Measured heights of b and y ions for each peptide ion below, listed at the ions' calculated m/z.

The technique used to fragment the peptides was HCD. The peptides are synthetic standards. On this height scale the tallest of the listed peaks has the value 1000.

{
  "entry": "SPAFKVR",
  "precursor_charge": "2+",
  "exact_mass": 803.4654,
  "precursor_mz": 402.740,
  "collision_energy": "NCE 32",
  "data": [[175.119, 220, "y1"], [185.092, 230, "b2"], [256.129, 110, "b3"], [274.187, 90, "y2"], [310.698, 80, "y5 2+"], [359.224, 570, "y6 2+"], [402.282, 230, "y3"], [549.351, 640, "y4"], [620.388, 1000, "y5"], [717.441, 70, "y6"]]
}

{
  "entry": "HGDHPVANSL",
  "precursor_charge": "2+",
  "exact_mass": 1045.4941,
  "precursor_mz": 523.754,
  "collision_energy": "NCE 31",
  "data": [[110.071, 250, "Imm-H"], [132.102, 170, "y1"], [219.134, 430, "y2"], [310.115, 160, "b3"], [322.151, 590, "b6 2+"], [357.670, 730, "b7 2+"], [414.691, 430, "b8 2+"], [447.173, 1000, "b4"], [458.207, 310, "b9 2+"], [600.335, 160, "y6"], [643.295, 430, "b6"], [714.332, 270, "b7"], [828.375, 220, "b8"], [915.407, 140, "b9"]]
}

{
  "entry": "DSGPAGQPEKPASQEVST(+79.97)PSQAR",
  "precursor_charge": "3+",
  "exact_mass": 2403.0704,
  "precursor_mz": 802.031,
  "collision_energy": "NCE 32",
  "data": [[175.119, 80, "y1"], [246.156, 80, "y2"], [357.140, 70, "b4"], [374.215, 40, "y3"], [428.178, 120, "b5"], [461.247, 70, "y4"], [485.199, 150, "b6"], [558.299, 1000, "y5"], [613.258, 300, "b7"], [719.322, 110, "y13 2+"], [783.370, 180, "y14 2+"], [826.345, 330, "y7"], [896.417, 640, "y16 2+"], [925.414, 190, "y8"], [988.957, 120, "y18 2+"], [1024.476, 100, "y19 2+"], [1054.456, 70, "y9"], [1269.547, 60, "y11"], [1437.637, 140, "y13"]]
}

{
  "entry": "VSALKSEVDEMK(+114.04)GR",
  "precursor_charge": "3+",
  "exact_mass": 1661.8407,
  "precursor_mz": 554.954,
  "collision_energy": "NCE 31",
  "data": [[175.119, 90, "y1"], [187.108, 240, "b2"], [232.140, 260, "y2"], [258.145, 30, "b3"], [303.163, 70, "y4 2+"], [358.203, 30, "b7 2+"], [371.229, 50, "b4"], [425.198, 50, "y6 2+"], [465.251, 30, "b9 2+"], [474.278, 380, "y3"], [474.732, 30, "y7 2+"], [605.319, 430, "y4"], [646.817, 310, "y10 2+"], [703.359, 190, "y11 2+"], [715.398, 190, "b7"], [716.361, 90, "b12 2+"], [734.361, 260, "y5"], [738.877, 500, "y12 2+"], [782.393, 1000, "y13 2+"], [814.467, 60, "b8"], [849.388, 370, "y6"], [929.494, 100, "b9"], [948.457, 110, "y7"], [1058.536, 80, "b10"], [1077.499, 100, "y8"], [1164.531, 290, "y9"], [1292.626, 40, "y10"]]
}

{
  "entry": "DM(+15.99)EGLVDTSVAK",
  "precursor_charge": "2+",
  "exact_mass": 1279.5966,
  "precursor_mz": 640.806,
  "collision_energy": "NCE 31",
  "data": [[147.113, 150, "y1"], [218.150, 190, "y2"], [263.070, 770, "b2"], [317.218, 70, "y3"], [392.112, 230, "b3"], [404.250, 110, "y4"], [449.134, 300, "b4"], [505.298, 280, "y5"], [562.218, 120, "b5"], [583.292, 50, "y11 2+"], [620.325, 570, "y6"], [661.286, 40, "b6"], [719.393, 850, "y7"], [832.477, 270, "y8"], [889.499, 1000, "y9"], [1018.542, 950, "y10"]]
}

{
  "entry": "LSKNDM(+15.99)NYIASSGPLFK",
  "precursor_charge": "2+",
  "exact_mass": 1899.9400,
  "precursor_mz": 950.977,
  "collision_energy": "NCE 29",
  "data": [[147.113, 180, "y1"], [201.123, 40, "b2"], [294.181, 580, "y2"], [329.218, 120, "b3"], [407.265, 40, "y3"], [443.261, 240, "b4"], [504.318, 310, "y4"], [558.288, 290, "b5"], [561.340, 380, "y5"], [648.372, 360, "y6"], [699.322, 20, "b13 2+"], [705.324, 80, "b6"], [735.404, 700, "y7"], [747.848, 30, "b14 2+"], [804.390, 40, "b15 2+"], [806.441, 1000, "y8"], [850.919, 480, "y15 2+"], [894.435, 260, "y16 2+"], [982.430, 140, "b8"], [1082.588, 260, "y10"], [1095.514, 180, "b9"], [1166.551, 120, "b10"], [1196.631, 250, "y11"], [1253.583, 70, "b11"], [1340.615, 50, "b12"], [1343.666, 180, "y12"], [1397.637, 60, "b13"], [1458.693, 170, "y13"], [1572.736, 210, "y14"], [1607.773, 50, "b15"]]
}

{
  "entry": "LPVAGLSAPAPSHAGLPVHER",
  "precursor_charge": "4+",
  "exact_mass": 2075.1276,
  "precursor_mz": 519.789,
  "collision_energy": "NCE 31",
  "data": [[175.119, 170, "y1"], [211.144, 220, "b2"], [221.114, 50, "y3 2+"], [304.162, 70, "y2"], [310.213, 90, "b3"], [319.174, 200, "y5 2+"], [368.197, 40, "y10 3+"], [381.250, 70, "b4"], [400.548, 220, "y11 3+"], [438.271, 200, "b5"], [439.746, 60, "y8 2+"], [441.220, 180, "y3"], [456.577, 510, "y13 3+"], [508.275, 230, "y9 2+"], [540.289, 50, "y4"], [551.355, 100, "b6"], [551.791, 90, "y10 2+"], [600.318, 1000, "y11 2+"], [635.351, 40, "b14 2+"], [635.836, 310, "y12 2+"], [637.342, 450, "y5"], [663.862, 50, "b15 2+"], [684.363, 880, "y13 2+"], [709.424, 190, "b8"], [719.881, 120, "y14 2+"], [720.404, 160, "b16 2+"], [750.426, 30, "y6"], [763.397, 210, "y15 2+"], [807.447, 280, "y7"], [848.450, 30, "y17 2+"], [878.484, 210, "y8"], [883.968, 50, "y18 2+"], [1015.543, 40, "y9"], [1102.575, 30, "y10"], [1199.628, 40, "y11"]]
}

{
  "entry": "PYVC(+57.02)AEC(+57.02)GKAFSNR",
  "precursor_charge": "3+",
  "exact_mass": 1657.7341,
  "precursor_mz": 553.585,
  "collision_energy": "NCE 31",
  "data": [[175.119, 50, "y1"], [261.123, 470, "b2"], [289.162, 10, "y2"], [360.192, 100, "b3"], [361.701, 20, "y6 2+"], [376.194, 90, "y3"], [390.212, 20, "y7 2+"], [470.227, 110, "y8 2+"], [520.222, 30, "b4"], [523.262, 190, "y4"], [534.748, 60, "y9 2+"], [568.747, 20, "b10 2+"], [570.267, 200, "y10 2+"], [591.260, 30, "b5"], [594.299, 330, "y5"], [642.281, 50, "b11 2+"], [650.282, 870, "y11 2+"], [699.816, 1000, "y12 2+"], [720.302, 30, "b6"], [722.394, 40, "y6"], [779.416, 130, "y7"], [781.348, 500, "y13 2+"], [939.447, 120, "y8"], [1068.489, 90, "y9"], [1139.526, 100, "y10"], [1299.557, 50, "y11"]]
}

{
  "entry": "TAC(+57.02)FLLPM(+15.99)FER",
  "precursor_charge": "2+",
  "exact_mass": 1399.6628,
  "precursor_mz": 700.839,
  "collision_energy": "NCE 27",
  "data": [[173.092, 70, "b2"], [175.119, 30, "y1"], [304.162, 10, "y2"], [333.123, 170, "b3"], [348.163, 10, "y5 2+"], [451.230, 20, "y3"], [480.191, 80, "b4"], [593.275, 110, "b5"], [598.265, 10, "y4"], [614.796, 80, "y9 2+"], [695.318, 1000, "y5"], [706.359, 50, "b6"], [808.402, 400, "y6"], [921.486, 310, "y7"], [1068.555, 210, "y8"], [1228.585, 60, "y9"]]
}

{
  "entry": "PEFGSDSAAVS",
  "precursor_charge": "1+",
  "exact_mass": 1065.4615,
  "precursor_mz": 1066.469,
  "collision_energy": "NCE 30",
  "data": [[205.118, 20, "y2"], [227.103, 870, "b2"], [374.171, 670, "b3"], [431.193, 250, "b4"], [518.225, 310, "b5"], [633.251, 1000, "b6"], [720.284, 330, "b7"], [791.321, 480, "b8"], [840.373, 40, "y9"], [862.358, 830, "b9"], [961.426, 260, "b10"]]
}